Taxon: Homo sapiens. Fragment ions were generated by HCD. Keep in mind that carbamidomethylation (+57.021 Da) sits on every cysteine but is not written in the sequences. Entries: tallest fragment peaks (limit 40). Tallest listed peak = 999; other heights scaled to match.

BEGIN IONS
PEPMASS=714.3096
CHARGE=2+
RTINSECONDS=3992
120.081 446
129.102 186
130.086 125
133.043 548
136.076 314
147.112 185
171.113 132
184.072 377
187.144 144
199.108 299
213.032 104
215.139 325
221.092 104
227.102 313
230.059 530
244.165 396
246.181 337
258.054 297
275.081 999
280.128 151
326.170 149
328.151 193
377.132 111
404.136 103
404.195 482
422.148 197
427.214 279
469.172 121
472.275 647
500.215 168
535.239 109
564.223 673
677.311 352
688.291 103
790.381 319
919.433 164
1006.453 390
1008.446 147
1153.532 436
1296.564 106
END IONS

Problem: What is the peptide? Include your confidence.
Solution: CNFSELLCCPK
Confidence: 0.99

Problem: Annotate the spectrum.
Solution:
mz,ion
147.112,y(1)
244.165,y(2)
404.195,y(3)
564.223,y(4)
677.311,y(5)
790.381,y(6)
919.433,y(7)
1006.453,y(8)
1153.532,y(9)
275.081,b(2)
422.148,b(3)
129.102,y(1)-H2O
130.086,y(1)-NH3
258.054,b(2)-NH3
404.136,b(3)-H2O
133.043,a(1)
120.081,imm(F)

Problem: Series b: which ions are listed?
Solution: b2 and b3.

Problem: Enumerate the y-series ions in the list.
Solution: y1, y2, y3, y4, y5, y6, y7, y8 and y9.

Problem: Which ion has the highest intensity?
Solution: The ion b(2) accounts for m/z 275.081: the first 2 residues (CN), charge 1+.

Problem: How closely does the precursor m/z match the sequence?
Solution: Calculated m/z: 714.3094; error: +0.2 ppm.